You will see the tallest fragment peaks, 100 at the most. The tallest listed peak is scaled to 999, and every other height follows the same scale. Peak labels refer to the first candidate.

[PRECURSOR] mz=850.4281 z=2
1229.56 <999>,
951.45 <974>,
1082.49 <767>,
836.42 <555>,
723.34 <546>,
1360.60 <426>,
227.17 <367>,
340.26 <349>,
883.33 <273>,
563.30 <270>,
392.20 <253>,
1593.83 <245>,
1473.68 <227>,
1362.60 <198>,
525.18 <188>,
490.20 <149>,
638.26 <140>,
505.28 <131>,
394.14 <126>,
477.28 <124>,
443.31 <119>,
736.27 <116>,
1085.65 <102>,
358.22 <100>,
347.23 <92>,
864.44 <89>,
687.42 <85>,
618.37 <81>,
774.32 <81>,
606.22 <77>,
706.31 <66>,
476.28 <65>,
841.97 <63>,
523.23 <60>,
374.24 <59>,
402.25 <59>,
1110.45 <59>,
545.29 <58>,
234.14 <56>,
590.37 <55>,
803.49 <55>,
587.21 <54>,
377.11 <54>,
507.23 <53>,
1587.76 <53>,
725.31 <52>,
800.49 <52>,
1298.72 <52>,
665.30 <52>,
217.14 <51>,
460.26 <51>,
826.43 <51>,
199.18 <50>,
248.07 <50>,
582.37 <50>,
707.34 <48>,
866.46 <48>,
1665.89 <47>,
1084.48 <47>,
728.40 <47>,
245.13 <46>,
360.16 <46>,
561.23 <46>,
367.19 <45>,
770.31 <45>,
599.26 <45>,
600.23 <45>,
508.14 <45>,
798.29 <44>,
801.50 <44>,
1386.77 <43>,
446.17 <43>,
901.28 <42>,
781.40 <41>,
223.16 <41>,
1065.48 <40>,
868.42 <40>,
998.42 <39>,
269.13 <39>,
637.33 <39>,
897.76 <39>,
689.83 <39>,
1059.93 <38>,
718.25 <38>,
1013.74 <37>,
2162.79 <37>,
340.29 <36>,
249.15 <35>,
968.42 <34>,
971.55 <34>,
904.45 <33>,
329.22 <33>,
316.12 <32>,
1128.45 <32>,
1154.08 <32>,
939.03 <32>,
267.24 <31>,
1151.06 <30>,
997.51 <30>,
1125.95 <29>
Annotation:
- 234.14: y2 +SK
- 347.23: y3 +L
- 476.28: y4 +E
- 563.30: y5 +S
- 723.34: y6 +C(+57.02)
- 836.42: y7 +I
- 951.45: y8 +D
- 1082.49: y9 +M
- 1229.56: y10 +F
- 1360.60: y11 +M
- 1473.68: y12 +I
- 227.17: b2 +IL
- 340.26: b3 +I
- 618.37: b5 +MF
- 864.44: b7 +MD
- 329.22: y3-H2O
- 545.29: y5-H2O
- 706.31: y6-NH3
- 199.18: a2
- 217.14: internal IM-CO
- 245.13: internal IM
- 358.22: internal LIM
- 360.16: internal MDI
- 377.11: internal C(+57.02)SE
- 392.20: internal IMF
- 394.14: internal FMD
- 490.20: internal IC(+57.02)SE
- 505.28: internal LIMF
- 507.23: internal FMDI
- 525.18: internal MFMD
Leading candidate: ILIMFMDIC(+57.02)SELSK (99%)
Chemical formula: C75H126N16O22S3
Precursor error: +1.3 ppm
Backbone bonds with an ion: 11 of 13
Neutral mass: 1698.842 Da
Order taken from the database: S13-K14

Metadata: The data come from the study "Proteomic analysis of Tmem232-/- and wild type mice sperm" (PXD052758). Sampled organism(s): Mus musculus. Recorded for this sample: material: sperm from caudal epididymis; time: 8 weeks old; multiplexed genotypes: Tmem232 knockout and wild type. The enzyme used for digestion was trypsin. For these measurements the instrument was timsTOF Pro. The peak lists were processed by MaxQuant, which moves fragments of known charge to their 1+ m/z.